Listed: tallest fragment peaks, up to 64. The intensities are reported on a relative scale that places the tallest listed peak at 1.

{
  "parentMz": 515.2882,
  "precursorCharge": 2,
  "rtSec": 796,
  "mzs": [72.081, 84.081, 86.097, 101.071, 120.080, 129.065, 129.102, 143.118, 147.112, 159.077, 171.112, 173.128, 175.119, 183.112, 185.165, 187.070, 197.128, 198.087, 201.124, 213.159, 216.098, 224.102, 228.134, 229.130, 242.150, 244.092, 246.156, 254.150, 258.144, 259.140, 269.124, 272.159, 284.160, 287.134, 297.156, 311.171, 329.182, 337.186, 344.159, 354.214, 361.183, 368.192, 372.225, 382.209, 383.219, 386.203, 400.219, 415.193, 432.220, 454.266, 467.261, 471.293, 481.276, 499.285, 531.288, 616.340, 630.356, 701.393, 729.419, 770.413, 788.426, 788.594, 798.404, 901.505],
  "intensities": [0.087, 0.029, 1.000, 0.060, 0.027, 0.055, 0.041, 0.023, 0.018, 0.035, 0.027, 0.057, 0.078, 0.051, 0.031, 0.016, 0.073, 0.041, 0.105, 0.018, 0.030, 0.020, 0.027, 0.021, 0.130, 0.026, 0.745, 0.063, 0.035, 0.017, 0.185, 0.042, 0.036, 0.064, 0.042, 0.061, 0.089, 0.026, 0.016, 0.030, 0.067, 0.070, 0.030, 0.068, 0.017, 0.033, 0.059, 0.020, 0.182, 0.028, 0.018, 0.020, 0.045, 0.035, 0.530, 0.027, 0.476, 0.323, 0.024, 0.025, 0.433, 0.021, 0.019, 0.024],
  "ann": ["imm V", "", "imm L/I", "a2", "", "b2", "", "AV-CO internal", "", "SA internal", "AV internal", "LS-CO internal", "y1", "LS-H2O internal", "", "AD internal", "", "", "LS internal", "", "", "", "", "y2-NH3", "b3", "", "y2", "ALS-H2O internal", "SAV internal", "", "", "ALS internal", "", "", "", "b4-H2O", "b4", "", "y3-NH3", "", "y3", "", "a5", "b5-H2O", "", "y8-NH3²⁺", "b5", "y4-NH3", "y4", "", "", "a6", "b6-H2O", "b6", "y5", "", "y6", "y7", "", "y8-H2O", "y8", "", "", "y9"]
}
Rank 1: GALSAVVADAR
Reliability: 0.99
Formula: C43H76N14O15; Share of listed intensity explained: 84%; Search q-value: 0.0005; Order taken from the database: G1-A2

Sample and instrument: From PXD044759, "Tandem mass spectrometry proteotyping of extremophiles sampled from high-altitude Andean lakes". Peptides were produced with trypsin as the protease. Analysis was carried out on Q Exactive HF.